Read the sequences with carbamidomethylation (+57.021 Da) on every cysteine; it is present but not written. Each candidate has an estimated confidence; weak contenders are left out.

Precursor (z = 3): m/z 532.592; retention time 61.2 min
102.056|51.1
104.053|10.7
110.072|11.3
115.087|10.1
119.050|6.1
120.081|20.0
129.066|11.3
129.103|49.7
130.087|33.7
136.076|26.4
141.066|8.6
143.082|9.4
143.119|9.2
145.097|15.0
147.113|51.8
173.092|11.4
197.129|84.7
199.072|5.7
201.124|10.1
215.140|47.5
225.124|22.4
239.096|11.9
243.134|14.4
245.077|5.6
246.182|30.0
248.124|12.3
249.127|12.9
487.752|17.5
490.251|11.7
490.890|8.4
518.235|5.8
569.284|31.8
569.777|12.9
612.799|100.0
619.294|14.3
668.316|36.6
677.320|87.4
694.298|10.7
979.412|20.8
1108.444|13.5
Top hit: ELESYRAQEDEVK
Match confidence: confident, 99%
Modifications: none
Formula: C67H106N18O27
Organism: Homo sapiens
Observed mass: 1594.754 Da
Stretches of unproven order: E1-L2, R6-Q8, D10-E11
Interpreted peaks: a1+ 102.056, y1-H2O+ 129.103, y1-NH3+ 130.087, immonium Y 136.076, y1+ 147.113, a2+ 215.140, b2-H2O+ 225.124, b2+ 243.134, int ED 245.077, y2+ 246.182, y8++ 487.752, y4+ 490.251, y9++ 569.284, y10++ 612.799, y5+ 619.294, y11-H2O++ 668.316, y11++ 677.320

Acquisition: Sample species: Homo sapiens. Which fragmentation method? HCD.